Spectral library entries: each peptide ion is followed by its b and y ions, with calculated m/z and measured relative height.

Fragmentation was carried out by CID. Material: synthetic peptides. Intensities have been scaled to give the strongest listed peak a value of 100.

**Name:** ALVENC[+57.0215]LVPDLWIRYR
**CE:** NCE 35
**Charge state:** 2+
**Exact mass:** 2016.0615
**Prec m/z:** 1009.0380
# mz,Intensity,label
338.182,3.0,y2
413.239,2.0,b4
494.283,2.0,y3
527.282,2.0,b5
559.809,4.0,y8^2+
607.367,2.0,y4
609.343,2.0,y9^2+
665.885,4.0,y10^2+
687.313,4.0,b6
745.900,4.0,y11^2+
793.447,2.0,y5
800.397,11.0,b7
802.922,43.0,y12^2+
867.443,3.0,y13^2+
899.466,12.0,b8
906.531,100.0,y6
921.982,2.0,b15^2+
973.519,4.0,y15^2+
996.518,3.0,b9
1021.558,2.0,y7
1111.545,6.0,b10
1118.611,24.0,y8
1217.679,4.0,y9
1224.629,2.0,b11
1330.763,2.0,y10
1679.894,2.0,b14
1842.957,5.0,b15
$$$$

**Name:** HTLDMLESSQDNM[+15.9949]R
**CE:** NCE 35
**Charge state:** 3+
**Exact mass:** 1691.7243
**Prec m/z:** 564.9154
# mz,Intensity,label
175.119,3.0,y1
322.154,14.9,y2
340.145,6.0,y5^2+
352.198,1.5,b3
356.178,11.9,b6^2+
383.661,9.0,y6^2+
420.700,20.9,b7^2+
427.177,31.3,y7^2+
436.197,14.9,y3
464.216,28.4,b8^2+
467.225,4.5,b4
491.698,10.4,y8^2+
507.732,100.0,b9^2+
548.240,9.0,y9^2+
551.224,53.7,y4
571.761,1.5,b10^2+
598.265,25.4,b5
629.274,11.9,b11^2+
671.274,3.0,y11^2+
679.283,41.8,y5
686.296,6.0,b12^2+
711.349,28.4,b6
727.816,1.5,y12^2+
759.814,13.4,b13^2+
766.315,13.4,y6
840.392,43.3,b7
853.347,17.9,y7
927.424,9.0,b8
982.389,6.0,y8
1014.456,3.0,b9
$$$$

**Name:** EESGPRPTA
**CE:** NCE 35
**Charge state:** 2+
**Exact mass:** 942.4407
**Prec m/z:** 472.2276
# mz,Intensity,label
191.103,2.4,y2
259.092,10.8,b2
271.158,9.6,y5^2+
288.155,100.0,y3
299.669,4.8,y6^2+
328.654,16.9,b6^2+
343.185,61.4,y7^2+
346.124,2.4,b3
403.146,2.4,b4
407.706,2.4,y8^2+
427.704,14.5,b8^2+
444.257,8.4,y4
541.309,42.2,y5
598.331,24.1,y6
656.300,4.8,b6
685.363,33.7,y7
$$$$

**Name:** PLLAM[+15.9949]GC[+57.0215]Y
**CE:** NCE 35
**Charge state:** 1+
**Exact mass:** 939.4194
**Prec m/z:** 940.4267
# mz,Intensity,label
324.228,10.0,b3
342.112,9.0,y2
395.265,10.0,b4
399.133,7.0,y3
542.301,28.0,b5
546.169,24.0,y4
599.322,16.0,b6
617.206,35.0,y5
730.290,41.0,y6
759.353,100.0,b7
843.374,3.0,y7
$$$$